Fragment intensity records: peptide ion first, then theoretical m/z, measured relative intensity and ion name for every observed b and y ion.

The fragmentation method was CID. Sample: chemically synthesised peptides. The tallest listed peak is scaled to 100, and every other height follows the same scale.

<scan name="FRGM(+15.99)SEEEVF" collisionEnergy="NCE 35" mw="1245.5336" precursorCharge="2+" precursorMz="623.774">
<MZ>265.15 298.14 304.18 361.20 394.20 427.18 491.70 508.23 523.24 541.23 550.24 595.27 652.28 724.31 739.31 853.35 886.35 943.37 982.39 1081.46 1099.47</MZ>
<intensity>4 1 2 1 1 2 23 2 13 100 2 4 1 4 1 5 1 1 21 11 1</intensity>
<ann>"y2" "b5++" "b2" "b3" "y3" "b7++" "b8++" "b4" "y4" "b9++" "y9++" "b5" "y5" "b6" "y6" "b7" "y7" "y8" "b8" "b9" "y9"</ann>
</scan>

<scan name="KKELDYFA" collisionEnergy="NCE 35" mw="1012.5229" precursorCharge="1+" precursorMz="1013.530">
<MZ>386.24 400.19 499.32 515.21 614.35 628.30 757.34 777.41 885.44 924.48</MZ>
<intensity>2 1 7 1 33 1 1 61 22 100</intensity>
<ann>"b3" "y3" "b4" "y4" "b5" "y5" "y6" "b6" "y7" "b7"</ann>
</scan>

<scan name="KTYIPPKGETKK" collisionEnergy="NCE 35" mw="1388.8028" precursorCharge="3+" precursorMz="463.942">
<MZ>147.11 197.11 230.15 253.15 275.21 281.66 302.18 345.71 376.26 393.21 394.24 414.75 442.76 443.26 499.31 505.30 506.30 507.78 558.31 562.32 580.84 603.35 622.36 631.36 690.41 700.40 787.47 828.50 884.52 885.52 997.60 1014.56 1115.61</MZ>
<intensity>5 1 3 1 1 3 1 1 7 1 2 2 22 18 6 1 13 4 2 13 21 4 32 100 2 2 3 1 7 4 1 1 3</intensity>
<ann>"y1" "b3++" "b2" "y4++" "y2" "y5++" "b5++" "y6++" "y3" "b3" "y7++" "b7++" "y8++" "b8++" "y9++" "y4" "b4" "b9++" "b10++" "y5" "y10++" "b5" "b11++" "y11++" "y6" "b6" "y7" "b7" "y8" "b8" "y9" "b9" "b10"</ann>
</scan>

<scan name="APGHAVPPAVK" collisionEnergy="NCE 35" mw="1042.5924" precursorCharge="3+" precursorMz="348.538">
<MZ>147.11 159.11 169.10 182.09 207.64 217.61 226.12 246.18 256.17 267.15 305.70 315.67 317.22 341.22 363.18 364.20 399.72 409.75 414.27 434.21 438.26 449.25 486.78 511.32 533.28 610.39 630.34 681.43 727.39 798.43</MZ>
<intensity>2 1 6 1 1 13 1 1 87 78 2 17 3 2 6 2 4 4 19 3 46 3 100 79 30 3 1 2 1 1</intensity>
<ann>"y1" "y3++" "b2" "b4++" "y4++" "b5++" "b3" "y2" "y5++" "b6++" "y6++" "b7++" "y3" "y7++" "b4" "b8++" "b9++" "y8++" "y4" "b5" "y9++" "b10++" "y10++" "y5" "b6" "y6" "b7" "y7" "b8" "b9"</ann>
</scan>

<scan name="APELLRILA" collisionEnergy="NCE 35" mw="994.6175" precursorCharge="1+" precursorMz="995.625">
<MZ>298.14 316.22 411.22 472.32 524.31 585.41 680.41 698.49 793.49 827.53 906.58 924.59</MZ>
<intensity>2 1 8 6 14 7 68 100 25 29 54 53</intensity>
<ann>"b3" "y3" "b4" "y4" "b5" "y5" "b6" "y6" "b7" "y7" "b8" "y8"</ann>
</scan>

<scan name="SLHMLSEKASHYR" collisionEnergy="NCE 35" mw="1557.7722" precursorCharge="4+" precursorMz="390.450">
<MZ>159.09 175.12 201.12 235.12 238.12 254.47 281.64 291.66 297.49 317.16 326.50 333.18 335.17 338.18 362.19 364.19 381.21 407.87 445.73 453.56 462.23 469.22 475.24 489.24 491.25 499.26 542.78 545.79 562.27 582.31 611.31 633.31 669.34 761.41 798.38 890.45</MZ>
<intensity>1 1 4 1 1 1 1 1 1 3 3 1 1 8 1 2 9 8 1 100 1 2 1 11 4 1 1 6 1 1 4 2 1 1 1 1</intensity>
<ann>"y3+++" "y1" "b2" "b4++" "y3++" "y6+++" "y4++" "b5++" "y7+++" "y5++" "y8+++" "b9+++" "b6++" "y2" "b10+++" "y9+++" "y6++" "y10+++" "y7++" "y11+++" "b12+++" "b4" "y3" "y8++" "y12+++" "b9++" "b10++" "y9++" "y4" "b5" "y10++" "y5" "b6" "y6" "b7" "y7"</ann>
</scan>

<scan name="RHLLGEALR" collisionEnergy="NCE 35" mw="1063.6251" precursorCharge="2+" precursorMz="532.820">
<MZ>175.12 273.16 288.20 289.18 294.17 353.70 359.24 386.24 389.22 407.25 445.76 454.77 520.34 545.30 577.36 658.39 706.40 771.47 777.44 890.52 908.53</MZ>
<intensity>29 1 2 2 4 6 64 1 25 9 5 18 18 13 6 28 74 41 31 64 100</intensity>
<ann>"y1" "y5++" "y2" "b5++" "b2" "b6++" "y3" "y7++" "b7++" "b3" "b8++" "y8++" "b4" "y5" "b5" "y6" "b6" "y7" "b7" "b8" "y8"</ann>
</scan>

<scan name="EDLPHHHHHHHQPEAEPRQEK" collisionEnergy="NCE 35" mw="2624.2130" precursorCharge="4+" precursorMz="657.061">
<MZ>202.61 245.08 289.47 329.19 329.50 361.85 365.17 404.21 429.23 433.70 493.75 541.60 542.28 560.32 570.76 587.28 590.26 592.27 613.94 639.29 656.96 657.37 678.66 707.82 729.33 743.36 756.69 771.85 811.89 820.37 832.73 857.45 866.39 884.89 920.41 986.49 1033.46 1083.54 1140.51 1211.60</MZ>
<intensity>4 7 4 100 100 5 3 2 38 12 21 18 74 16 32 10 5 14 17 58 13 13 14 3 5 18 33 14 20 9 3 8 3 22 2 20 4 11 5 3</intensity>
<ann>"y3++" "b2" "b7+++" "y5++" "y8+++" "y9+++" "b6++" "y3" "y7++" "b7++" "y8++" "y13+++" "y9++" "y4" "b9++" "y14+++" "b14+++" "b5" "b15+++" "b10++" "b16+++" "y5" "y16+++" "b11++" "b6" "y12++" "y18+++" "b12++" "y13++" "b13++" "y20+++" "y7" "b7" "b14++" "b15++" "y8" "b17++" "y9" "b9" "y10"</ann>
</scan>

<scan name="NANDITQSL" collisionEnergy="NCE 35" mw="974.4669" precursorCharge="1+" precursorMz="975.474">
<MZ>300.13 347.19 415.16 448.24 528.24 561.32 629.29 676.35 757.35 790.39 844.38 861.43</MZ>
<intensity>1 2 13 10 54 7 32 11 74 16 100 7</intensity>
<ann>"b3" "y3" "b4" "y4" "b5" "y5" "b6" "y6" "b7" "y7" "b8" "y8"</ann>
</scan>

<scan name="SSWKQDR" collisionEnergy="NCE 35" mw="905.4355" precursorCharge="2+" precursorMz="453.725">
<MZ>175.07 175.12 245.13 273.65 290.15 309.16 361.15 366.67 366.69 410.21 418.20 489.25 546.30 617.30 732.33 732.38 819.41</MZ>
<intensity>37 37 1 4 13 3 4 100 100 41 92 4 73 5 61 61 1</intensity>
<ann>"b2" "y1" "b4++" "y4++" "y2" "b5++" "b3" "b6++" "y5++" "y6++" "y3" "b4" "y4" "b5" "b6" "y5" "y6"</ann>
</scan>

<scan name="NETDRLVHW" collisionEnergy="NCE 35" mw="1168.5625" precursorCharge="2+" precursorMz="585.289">
<MZ>205.10 244.09 342.16 345.14 355.71 365.18 413.22 414.71 441.22 460.17 463.75 483.24 528.27 554.31 616.27 710.41 729.35 825.44 828.42 926.48 965.48 1055.53</MZ>
<intensity>5 5 36 1 1 1 1 1 4 6 9 86 5 7 4 13 9 4 100 12 20 1</intensity>
<ann>"y1" "b2" "y2" "b3" "y5++" "b6++" "y6++" "b7++" "y3" "b4" "y7++" "b8++" "y8++" "y4" "b5" "y5" "b6" "y6" "b7" "y7" "b8" "y8"</ann>
</scan>

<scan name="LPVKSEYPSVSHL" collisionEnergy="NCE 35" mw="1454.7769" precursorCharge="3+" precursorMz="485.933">
<MZ>211.14 228.13 269.16 271.65 310.21 320.18 327.69 356.19 401.71 409.23 438.31 455.26 457.75 466.23 501.27 525.34 542.29 550.80 573.79 594.32 623.33 639.35 654.38 662.85 671.85 802.41 817.45 914.50 931.45 1001.53 1018.48 1100.60 1146.58 1187.63</MZ>
<intensity>8 1 2 1 2 100 2 6 13 36 2 10 11 2 4 1 24 3 3 1 20 40 10 37 75 2 37 1 1 1 1 1 1 1</intensity>
<ann>"b2" "y4++" "y2" "y5++" "b3" "y6++" "b6++" "y3" "y7++" "b7++" "b4" "y4" "b8++" "y8++" "b9++" "b5" "y5" "b10++" "y10++" "b11++" "y11++" "y6" "b6" "b12++" "y12++" "y7" "b7" "b8" "y8" "b9" "y9" "b10" "y10" "b11"</ann>
</scan>

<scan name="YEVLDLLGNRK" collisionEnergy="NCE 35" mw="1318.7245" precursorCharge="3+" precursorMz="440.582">
<MZ>147.11 209.13 237.64 293.11 294.18 303.21 350.73 392.18 408.24 417.26 464.78 474.28 505.27 514.32 578.84 587.32 587.36 620.29 700.45 733.38 815.47 846.46 928.56</MZ>
<intensity>1 1 1 16 3 1 6 2 2 1 13 3 1 100 13 1 1 2 1 1 1 1 1</intensity>
<ann>"y1" "y3++" "y4++" "b2" "y5++" "y2" "y6++" "b3" "y7++" "y3" "y8++" "y4" "b4" "y9++" "y10++" "b10++" "y5" "b5" "y6" "b6" "y7" "b7" "y8"</ann>
</scan>